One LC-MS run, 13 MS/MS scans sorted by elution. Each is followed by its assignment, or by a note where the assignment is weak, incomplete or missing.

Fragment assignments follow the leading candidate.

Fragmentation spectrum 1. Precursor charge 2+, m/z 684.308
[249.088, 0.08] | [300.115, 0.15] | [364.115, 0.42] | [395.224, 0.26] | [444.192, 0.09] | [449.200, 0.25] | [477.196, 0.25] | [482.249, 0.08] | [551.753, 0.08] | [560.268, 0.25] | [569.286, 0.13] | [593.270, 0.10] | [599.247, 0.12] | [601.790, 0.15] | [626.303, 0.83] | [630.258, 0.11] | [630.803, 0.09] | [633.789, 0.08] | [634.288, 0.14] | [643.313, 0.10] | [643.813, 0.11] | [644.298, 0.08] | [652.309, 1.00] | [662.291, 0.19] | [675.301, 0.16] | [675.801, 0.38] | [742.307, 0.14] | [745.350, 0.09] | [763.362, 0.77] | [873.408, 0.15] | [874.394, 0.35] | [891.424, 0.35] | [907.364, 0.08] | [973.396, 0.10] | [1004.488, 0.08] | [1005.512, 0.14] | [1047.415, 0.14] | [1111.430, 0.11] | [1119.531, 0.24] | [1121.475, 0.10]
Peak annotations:
y3 +FTK 395.224
y4 +S 482.249
y5 +S 569.286
y6 +G 626.303
y7 +H 763.362
y8 +Q 891.424
y10 +DL 1119.531
y10(2+) 560.268
y11(2+) +M[+15.9949] 633.789
b2 +TM[+15.9949] 249.088
b3 +D 364.115
b4 +L 477.196
b6 +QH 742.307
b9 +GSS 973.396
y7-H2O 745.350
y8-H2O 873.408
y8-NH3 874.394
y10-NH3(2+) 551.753
y11-CH4SO(2+) 601.790
b3-CH4SO 300.115
a4 449.200
prec-CH4SO(2+) 652.309
prec-H2O(2+) 675.301
prec-NH3(2+) 675.801
Putative peptide: TM[+15.9949]DLQHGSSFTK
Conf.: very high
Other contenders: none in contention
Modified residues: oxidation on M2; Calculated monoisotopic mass: 1366.6187 Da; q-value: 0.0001; Observed mass: 1366.601 Da; Cleavage: one end was not made by the enzyme; Residues the ladder does not order: F10-K12

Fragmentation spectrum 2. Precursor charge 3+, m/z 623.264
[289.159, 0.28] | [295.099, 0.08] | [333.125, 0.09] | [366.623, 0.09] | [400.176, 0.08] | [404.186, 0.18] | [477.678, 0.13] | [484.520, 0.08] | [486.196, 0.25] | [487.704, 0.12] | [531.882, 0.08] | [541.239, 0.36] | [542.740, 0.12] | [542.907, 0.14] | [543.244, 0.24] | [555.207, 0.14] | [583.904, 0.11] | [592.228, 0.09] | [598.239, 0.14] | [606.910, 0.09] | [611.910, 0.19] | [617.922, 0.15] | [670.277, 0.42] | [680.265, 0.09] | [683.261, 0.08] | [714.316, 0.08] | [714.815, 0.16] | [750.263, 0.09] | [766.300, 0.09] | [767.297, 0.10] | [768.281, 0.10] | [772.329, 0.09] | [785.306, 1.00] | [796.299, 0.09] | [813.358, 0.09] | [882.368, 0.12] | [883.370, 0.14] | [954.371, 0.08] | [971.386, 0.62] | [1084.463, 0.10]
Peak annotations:
y2 +NR 289.159
y3 +D 404.186
y4 +H 541.239
y5 +E 670.277
y6 +D 785.306
y7 +W 971.386
y7(2+) 486.196
y8 +I 1084.463
y8(2+) 542.740
y11(2+) +NQT 714.316
b5 555.207
b6 +Q 683.261
y6-NH3 768.281
y7-NH3 954.371
y7-NH3(2+) 477.678
b7-H2O 766.300
b7-NH3 767.297
Putative peptide: NET[-18.0106]NNQTIWDEHDNR
Conf.: low
Other contenders: NE[-18.0106]TNNQTIWDEHDNR (very low)
The site of the modification is ambiguous.
Observed mass: 1866.770 Da

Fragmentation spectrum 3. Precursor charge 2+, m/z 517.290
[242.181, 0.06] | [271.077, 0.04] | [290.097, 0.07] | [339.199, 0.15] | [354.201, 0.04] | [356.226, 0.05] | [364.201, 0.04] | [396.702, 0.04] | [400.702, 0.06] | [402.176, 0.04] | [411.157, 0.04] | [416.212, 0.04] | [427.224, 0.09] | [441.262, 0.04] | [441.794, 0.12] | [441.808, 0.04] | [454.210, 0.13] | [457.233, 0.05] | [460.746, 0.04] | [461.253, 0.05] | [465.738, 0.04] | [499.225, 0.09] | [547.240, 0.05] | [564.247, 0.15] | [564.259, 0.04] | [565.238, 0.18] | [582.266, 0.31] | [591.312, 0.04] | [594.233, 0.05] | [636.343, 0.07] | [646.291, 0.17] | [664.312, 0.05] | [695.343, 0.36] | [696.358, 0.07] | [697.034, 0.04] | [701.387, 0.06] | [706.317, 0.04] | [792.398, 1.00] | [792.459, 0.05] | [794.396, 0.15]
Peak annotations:
y3 +C[+57.0215]FK 454.210
y4 +Q 582.266
y5 +I 695.343
y6 +P 792.398
y6(2+) 396.702
y7(2+) +K 460.746
b2 +LK 242.181
y4-NH3 565.238
PIQ internal 339.199
IQC[+57.0215] internal 402.176
PIQC[+57.0215] internal 499.225
PIQC[+57.0215]F internal 646.291
Putative peptide: LKPIQC[+57.0215]FK
Conf.: very high
Other contenders: none in contention
Modified residues: carbamidomethylation on C6; Calculated monoisotopic mass: 1032.5790 Da; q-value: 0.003; Observed mass: 1032.565 Da; Cleavage: one end was not made by the enzyme; Residues the ladder does not order: C6-K8

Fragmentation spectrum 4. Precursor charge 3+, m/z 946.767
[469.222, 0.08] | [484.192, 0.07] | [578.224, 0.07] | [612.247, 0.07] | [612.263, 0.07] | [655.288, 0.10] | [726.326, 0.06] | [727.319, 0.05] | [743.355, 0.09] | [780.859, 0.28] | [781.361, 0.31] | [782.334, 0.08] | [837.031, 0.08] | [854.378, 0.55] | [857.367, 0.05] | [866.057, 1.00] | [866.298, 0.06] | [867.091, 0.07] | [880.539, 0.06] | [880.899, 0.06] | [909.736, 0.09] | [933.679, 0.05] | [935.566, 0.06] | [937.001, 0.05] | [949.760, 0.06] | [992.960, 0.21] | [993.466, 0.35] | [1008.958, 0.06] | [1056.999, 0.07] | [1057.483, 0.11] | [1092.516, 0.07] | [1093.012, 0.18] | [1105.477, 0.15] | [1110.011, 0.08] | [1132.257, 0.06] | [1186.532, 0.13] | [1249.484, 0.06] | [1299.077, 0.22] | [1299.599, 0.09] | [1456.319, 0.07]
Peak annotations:
y10 1105.477
y14(2+) 780.859
y18(2+) 992.960
y19(2+) +Q 1056.999
y20(2+) +A 1092.516
y24(3+) 866.057
b4 469.222
b6 +GE 655.288
b7 +A 726.326
b8 +Q 854.378
PEGEAQ internal 612.263
y14(2+) iso1 781.361
y18(2+) iso1 993.466
Putative peptide: LEPEGEAQPQAQPETKPEGT[-18.0106]AM[+15.9949]QMSR
Conf.: very low
Other contenders: LEPEGEAQPQAQPETKPEGT[-18.0106]AMQM[+15.9949]SR (very low); LEPEGEAQPQAQPETKPEGTAMQM[+15.9949]S[-18.0106]R (very low)
The site of the modification is ambiguous.
Observed mass: 2837.279 Da

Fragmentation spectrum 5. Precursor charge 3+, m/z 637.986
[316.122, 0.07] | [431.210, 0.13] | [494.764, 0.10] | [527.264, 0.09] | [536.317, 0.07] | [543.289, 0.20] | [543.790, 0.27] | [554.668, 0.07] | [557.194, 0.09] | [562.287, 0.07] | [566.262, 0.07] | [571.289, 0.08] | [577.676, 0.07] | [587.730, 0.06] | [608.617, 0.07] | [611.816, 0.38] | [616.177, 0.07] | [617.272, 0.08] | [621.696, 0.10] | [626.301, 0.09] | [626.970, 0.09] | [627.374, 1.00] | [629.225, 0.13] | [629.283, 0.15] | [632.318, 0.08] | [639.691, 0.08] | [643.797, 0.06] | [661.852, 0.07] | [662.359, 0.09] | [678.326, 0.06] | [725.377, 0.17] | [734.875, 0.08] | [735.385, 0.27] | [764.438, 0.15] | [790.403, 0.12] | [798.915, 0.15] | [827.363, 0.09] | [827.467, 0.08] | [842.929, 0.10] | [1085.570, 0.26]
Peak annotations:
y5 627.374
y6 +H 764.438
y8(2+) +SH 494.764
y9 +P 1085.570
y9(2+) 543.289
y10(2+) +H 611.816
y12(2+) +FV 734.875
y13(2+) +Q 798.915
b4 316.122
b8 827.363
y13-NH3(2+) 790.403
y9(2+) iso1 543.790
Putative peptide: GGNSQFVHPSHHPEIIR
Conf.: high
Other contenders: none in contention
Modified residues: none; Calculated monoisotopic mass: 1910.9500 Da; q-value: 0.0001; Observed mass: 1910.936 Da; Cleavage: one end was not made by the enzyme; Residues the ladder does not order: G1-S4, F6-V7, S10-H11, P13-R17

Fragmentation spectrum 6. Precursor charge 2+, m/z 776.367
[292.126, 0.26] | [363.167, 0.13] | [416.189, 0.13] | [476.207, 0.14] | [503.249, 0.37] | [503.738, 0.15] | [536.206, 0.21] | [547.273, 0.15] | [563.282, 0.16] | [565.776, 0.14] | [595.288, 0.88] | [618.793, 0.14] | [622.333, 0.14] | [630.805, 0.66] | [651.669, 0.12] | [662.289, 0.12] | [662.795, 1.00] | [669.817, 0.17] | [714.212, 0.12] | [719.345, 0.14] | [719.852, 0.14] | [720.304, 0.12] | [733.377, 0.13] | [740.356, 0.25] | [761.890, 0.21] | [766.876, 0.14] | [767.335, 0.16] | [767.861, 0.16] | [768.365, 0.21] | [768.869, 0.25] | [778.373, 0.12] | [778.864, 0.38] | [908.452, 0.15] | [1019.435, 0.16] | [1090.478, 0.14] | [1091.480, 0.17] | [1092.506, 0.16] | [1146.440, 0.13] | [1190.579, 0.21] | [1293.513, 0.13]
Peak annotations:
y6 740.356
y8 +PA 908.452
y9(2+) +P 503.249
y10 +S 1092.506
y11(2+) +P 595.288
y12(2+) +A 630.805
b2 +YQ 292.126
b3 +A 363.167
b10-NH3 1019.435
prec-NH3(2+) 767.861
prec-NH3(2+) iso1 768.365
prec-NH3(2+) iso2 768.869
Putative peptide: YQAPSPPAHSGFHR
Conf.: moderate
Other contenders: none in contention
Observed mass: 1550.719 Da

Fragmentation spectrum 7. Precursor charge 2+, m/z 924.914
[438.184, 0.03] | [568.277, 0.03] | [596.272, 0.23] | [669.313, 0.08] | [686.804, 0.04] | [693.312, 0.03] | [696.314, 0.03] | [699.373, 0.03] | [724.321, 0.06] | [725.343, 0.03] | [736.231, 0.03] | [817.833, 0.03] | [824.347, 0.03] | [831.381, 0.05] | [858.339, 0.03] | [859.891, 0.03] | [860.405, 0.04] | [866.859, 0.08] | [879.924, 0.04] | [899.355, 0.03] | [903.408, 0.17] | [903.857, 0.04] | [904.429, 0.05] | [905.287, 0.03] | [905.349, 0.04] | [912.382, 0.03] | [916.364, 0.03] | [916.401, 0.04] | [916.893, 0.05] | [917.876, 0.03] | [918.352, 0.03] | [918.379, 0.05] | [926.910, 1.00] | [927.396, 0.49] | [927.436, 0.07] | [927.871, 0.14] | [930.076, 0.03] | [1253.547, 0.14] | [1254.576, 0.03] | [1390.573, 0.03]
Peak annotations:
y5 669.313
y7 +DD 899.355
y11 1253.547
y13(2+) +GH 724.321
y15(2+) +TL 831.381
y16(2+) +G 859.891
b6 596.272
y12-H2O(2+) 686.804
a6 568.277
prec-NH3(2+) 916.401
Putative peptide: [+43.0058]-SGTLGHPGSLDDTTYER
Conf.: low
Other contenders: none in contention
Observed mass: 1847.813 Da

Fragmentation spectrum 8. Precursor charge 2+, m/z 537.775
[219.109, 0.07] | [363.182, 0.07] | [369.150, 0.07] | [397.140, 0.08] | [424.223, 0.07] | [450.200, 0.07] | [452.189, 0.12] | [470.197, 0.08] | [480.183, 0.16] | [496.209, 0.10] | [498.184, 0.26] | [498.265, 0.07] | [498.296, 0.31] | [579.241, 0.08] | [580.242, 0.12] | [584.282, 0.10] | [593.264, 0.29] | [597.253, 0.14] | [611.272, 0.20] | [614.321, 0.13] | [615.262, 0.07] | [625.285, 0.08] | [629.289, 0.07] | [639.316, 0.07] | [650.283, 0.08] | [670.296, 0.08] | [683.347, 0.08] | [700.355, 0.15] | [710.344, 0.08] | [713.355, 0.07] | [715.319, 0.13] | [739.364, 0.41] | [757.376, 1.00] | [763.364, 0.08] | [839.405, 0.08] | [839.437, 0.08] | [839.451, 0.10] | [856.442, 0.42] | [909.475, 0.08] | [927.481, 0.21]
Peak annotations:
y4 498.296
y6 +SD 700.355
y7 +G 757.376
y8 +V 856.442
y9 +A 927.481
b2 +FA 219.109
y7-H2O 739.364
y9-H2O 909.475
GSDH internal 397.140
Putative peptide: FAVGSDHTLK
Conf.: very high
Other contenders: none in contention
Modified residues: none; Calculated monoisotopic mass: 1073.5506 Da; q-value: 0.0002; Observed mass: 1073.535 Da; Cleavage: one end was not made by the enzyme; Residues the ladder does not order: S5-D6, H7-K10

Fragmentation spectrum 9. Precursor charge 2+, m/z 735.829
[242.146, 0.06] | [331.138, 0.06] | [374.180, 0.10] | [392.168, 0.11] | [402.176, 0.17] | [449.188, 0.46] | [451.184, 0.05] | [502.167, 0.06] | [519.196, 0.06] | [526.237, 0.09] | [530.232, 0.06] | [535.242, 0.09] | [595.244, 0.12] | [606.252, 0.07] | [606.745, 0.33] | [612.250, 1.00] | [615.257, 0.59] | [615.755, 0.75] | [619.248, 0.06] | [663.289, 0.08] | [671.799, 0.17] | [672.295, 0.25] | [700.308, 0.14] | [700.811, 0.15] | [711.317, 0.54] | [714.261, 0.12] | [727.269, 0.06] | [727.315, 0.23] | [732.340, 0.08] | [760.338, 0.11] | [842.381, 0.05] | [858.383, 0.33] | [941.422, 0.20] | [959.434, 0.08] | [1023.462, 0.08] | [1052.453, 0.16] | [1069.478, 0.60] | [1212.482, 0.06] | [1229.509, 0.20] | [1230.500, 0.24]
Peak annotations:
y3 +GC[+57.0215]R 392.168
y4 +G 449.188
y5 +Y 612.250
y6 +V 711.317
y7 +F 858.383
y8 +T[-18.0106] 941.422
y9 +Q 1069.478
y9(2+) 535.242
y10 +C[+57.0215] 1229.509
y10(2+) 615.257
y11(2+) +L 671.799
y12(2+) +G 700.308
b3 +AGL 242.146
b4 +C[+57.0215] 402.176
b5 +Q 530.232
b7 +T[-18.0106]F 760.338
y9-NH3 1052.453
y9-H2O(2+) 526.237
y10-NH3 1212.482
y10-H2O(2+) 606.252
y10-NH3(2+) 606.745
y11-NH3(2+) 663.289
b8-NH3 842.381
a4 374.180
a7 732.340
prec-NH3(2+) 727.315
GLC[+57.0215] internal 331.138
C[+57.0215]QT[-18.0106]F internal 519.196
y10(2+) iso1 615.755
y11(2+) iso1 672.295
y12(2+) iso1 700.811
Putative peptide: AGLC[+57.0215]QT[-18.0106]FVYGGC[+57.0215]R
Conf.: high
Other contenders: none in contention
Modified residues: carbamidomethylation on C4, dehydration on T6 and carbamidomethylation on C12; Calculated monoisotopic mass: 1469.6544 Da; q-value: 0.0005; Observed mass: 1469.643 Da; Residues the ladder does not order: G11-R13

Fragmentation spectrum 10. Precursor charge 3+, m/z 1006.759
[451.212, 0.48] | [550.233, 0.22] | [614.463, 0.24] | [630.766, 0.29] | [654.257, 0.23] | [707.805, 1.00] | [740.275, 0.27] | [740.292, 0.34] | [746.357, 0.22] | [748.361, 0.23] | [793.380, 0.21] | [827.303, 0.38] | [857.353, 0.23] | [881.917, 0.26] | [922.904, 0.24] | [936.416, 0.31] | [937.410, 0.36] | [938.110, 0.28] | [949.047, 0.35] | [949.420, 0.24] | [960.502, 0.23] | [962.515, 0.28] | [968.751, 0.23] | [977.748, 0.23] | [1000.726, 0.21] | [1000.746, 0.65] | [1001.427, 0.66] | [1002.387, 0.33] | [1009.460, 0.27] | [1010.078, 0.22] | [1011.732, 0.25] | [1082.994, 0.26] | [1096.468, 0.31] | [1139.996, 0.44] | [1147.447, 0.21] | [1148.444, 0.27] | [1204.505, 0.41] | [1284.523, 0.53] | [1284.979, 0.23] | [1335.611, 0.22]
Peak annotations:
y4 550.233
y6 +PV 746.357
y9 +FSS[+79.9663] 1147.447
y10(2+) +I 630.766
y12(2+) +PG 707.805
y20(2+) 1096.468
y21(2+) +S 1139.996
y22(2+) +E 1204.505
y23(2+) +C[+57.0215] 1284.523
y26(3+) +SYL 977.748
b4 451.212
b6 +C[+57.0215]E 740.292
b7 +S 827.303
b18(2+) 936.416
b19-NH3(2+) 1001.427
prec-H2O(3+) 1000.746
y9 iso1 1148.444
Putative peptide: SSYLC[+57.0215]ESGPQAHATDPGIFSS[+79.9663]PVC[+57.0215]TNR
Conf.: moderate
Other contenders: SSYLC[+57.0215]ESGPQAHATDPGIFS[+79.9663]SPVC[+57.0215]TNR (very low)
The site of the modification is ambiguous.
Observed mass: 3017.255 Da

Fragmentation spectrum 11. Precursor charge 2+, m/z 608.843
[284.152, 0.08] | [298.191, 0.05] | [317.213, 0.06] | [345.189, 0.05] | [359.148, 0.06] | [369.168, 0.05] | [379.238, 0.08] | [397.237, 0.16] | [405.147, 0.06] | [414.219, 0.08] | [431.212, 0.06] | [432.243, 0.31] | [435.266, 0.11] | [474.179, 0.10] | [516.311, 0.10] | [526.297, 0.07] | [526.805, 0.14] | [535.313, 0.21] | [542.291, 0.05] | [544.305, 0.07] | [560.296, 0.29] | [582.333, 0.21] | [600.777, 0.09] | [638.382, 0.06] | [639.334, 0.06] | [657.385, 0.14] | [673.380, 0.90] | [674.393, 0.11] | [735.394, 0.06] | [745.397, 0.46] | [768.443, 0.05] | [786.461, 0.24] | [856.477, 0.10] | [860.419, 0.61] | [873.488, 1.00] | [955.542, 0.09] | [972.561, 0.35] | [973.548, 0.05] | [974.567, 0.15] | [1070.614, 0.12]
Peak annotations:
y3 +GIK 317.213
y4 +N[+0.9840] 432.243
y5 +Q 560.296
y6 +L 673.380
y7 +I 786.461
y8 +S 873.488
y9 +V 972.561
y10(2+) +P 535.313
b5 544.305
b6 +L 657.385
y8-NH3 856.477
y9-NH3 955.542
b5-H2O 526.297
a5 516.311
PVSI internal 397.237
PVSILQ internal 638.382
Putative peptide: FPVSILQN[+0.9840]GIK
Conf.: very high
Other contenders: none in contention
Modified residues: deamidation on N8; Calculated monoisotopic mass: 1215.6863 Da; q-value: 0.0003; Observed mass: 1215.671 Da; Residues the ladder does not order: G9-K11

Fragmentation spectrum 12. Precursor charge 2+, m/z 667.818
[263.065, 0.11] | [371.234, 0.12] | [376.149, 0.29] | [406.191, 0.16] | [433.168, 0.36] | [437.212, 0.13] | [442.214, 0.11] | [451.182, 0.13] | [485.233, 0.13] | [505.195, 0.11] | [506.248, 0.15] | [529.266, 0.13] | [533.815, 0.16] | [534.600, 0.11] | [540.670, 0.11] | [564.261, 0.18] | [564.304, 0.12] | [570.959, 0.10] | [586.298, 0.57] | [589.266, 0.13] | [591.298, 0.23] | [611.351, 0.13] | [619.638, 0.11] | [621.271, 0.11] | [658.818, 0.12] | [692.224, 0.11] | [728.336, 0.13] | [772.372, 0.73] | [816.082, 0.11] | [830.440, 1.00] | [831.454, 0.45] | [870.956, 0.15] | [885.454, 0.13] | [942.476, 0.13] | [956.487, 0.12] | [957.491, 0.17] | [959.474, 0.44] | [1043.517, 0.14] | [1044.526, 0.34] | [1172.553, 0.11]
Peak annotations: none made
Putative peptide: not identified
Observed mass: 1333.621 Da

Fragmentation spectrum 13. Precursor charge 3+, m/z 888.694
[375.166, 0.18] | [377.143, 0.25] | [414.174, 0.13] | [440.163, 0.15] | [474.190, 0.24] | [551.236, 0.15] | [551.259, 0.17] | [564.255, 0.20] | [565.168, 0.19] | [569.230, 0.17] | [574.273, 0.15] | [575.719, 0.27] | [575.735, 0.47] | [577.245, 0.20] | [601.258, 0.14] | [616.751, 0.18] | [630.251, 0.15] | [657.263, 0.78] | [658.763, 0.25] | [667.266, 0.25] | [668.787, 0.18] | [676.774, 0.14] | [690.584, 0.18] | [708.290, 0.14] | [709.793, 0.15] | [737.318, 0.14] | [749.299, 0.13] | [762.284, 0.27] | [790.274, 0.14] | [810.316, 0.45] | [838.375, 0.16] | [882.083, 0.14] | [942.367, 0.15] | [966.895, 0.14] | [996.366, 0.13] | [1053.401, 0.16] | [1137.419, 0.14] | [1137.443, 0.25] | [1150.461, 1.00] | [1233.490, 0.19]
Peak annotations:
y6 810.316
y8 +NE 1053.401
y9 +P 1150.461
y9(2+) 575.735
y10(2+) +Y 657.263
b3 +DFN 377.143
b4 +P 474.190
b10 1137.443
b11-NH3 1233.490
YPN internal 375.166
PVC[+57.0215]G internal 414.174
PVC[+57.0215]GTD internal 630.251
Putative peptide: DFNPVC[+57.0215]GTDMITYPNEC[+57.0215]T[-18.0106]LC[+57.0215]M[+15.9949]K
Conf.: very low
Other contenders: none in contention
Observed mass: 2663.060 Da

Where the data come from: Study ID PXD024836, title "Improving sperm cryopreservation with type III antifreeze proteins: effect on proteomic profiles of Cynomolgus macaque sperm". The protein sample was treated with trypsin for digestion. What were the spectra measured on? timsTOF Pro.